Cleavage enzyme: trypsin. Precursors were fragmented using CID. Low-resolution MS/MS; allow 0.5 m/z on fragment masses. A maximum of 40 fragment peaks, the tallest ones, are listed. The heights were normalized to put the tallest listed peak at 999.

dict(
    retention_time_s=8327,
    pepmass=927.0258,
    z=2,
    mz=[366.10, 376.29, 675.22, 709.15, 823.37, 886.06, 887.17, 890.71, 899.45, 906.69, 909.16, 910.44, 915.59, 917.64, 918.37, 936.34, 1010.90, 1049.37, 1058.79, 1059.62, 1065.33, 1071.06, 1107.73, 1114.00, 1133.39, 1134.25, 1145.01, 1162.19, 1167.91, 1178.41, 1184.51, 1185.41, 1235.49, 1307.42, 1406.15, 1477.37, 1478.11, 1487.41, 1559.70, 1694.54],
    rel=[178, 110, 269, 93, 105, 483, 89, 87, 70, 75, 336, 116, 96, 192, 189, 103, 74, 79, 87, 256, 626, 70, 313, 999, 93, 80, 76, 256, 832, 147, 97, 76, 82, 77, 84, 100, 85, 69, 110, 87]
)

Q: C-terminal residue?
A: K, that is, lysine.

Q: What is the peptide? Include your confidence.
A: (tmt)-STQYNILEGLEK(tmt) - 99%

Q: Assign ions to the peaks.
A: 675.22 is y_4, 1178.41 is b_8, 376.29 is y_1, 823.37 is b_5, 936.34 is b_6, 1477.37 is b_11, 709.15 is b_4, 1235.49 is b_9, 1049.37 is b_7, 1307.42 is y_9, 899.45 is y_6-18

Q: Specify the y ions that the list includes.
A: y1, y4 and y9.

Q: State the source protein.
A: Microtubule-associated protein 1B (MAP1B, P46821, Homo sapiens), residues 493 to 504; number of other genes with the same peptide: 1.

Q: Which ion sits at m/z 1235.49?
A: m/z: 1235.49 | Ion: b_9 | Description: the first 9 residues (STQYNILEG), charge 1+

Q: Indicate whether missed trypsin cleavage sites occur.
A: None present.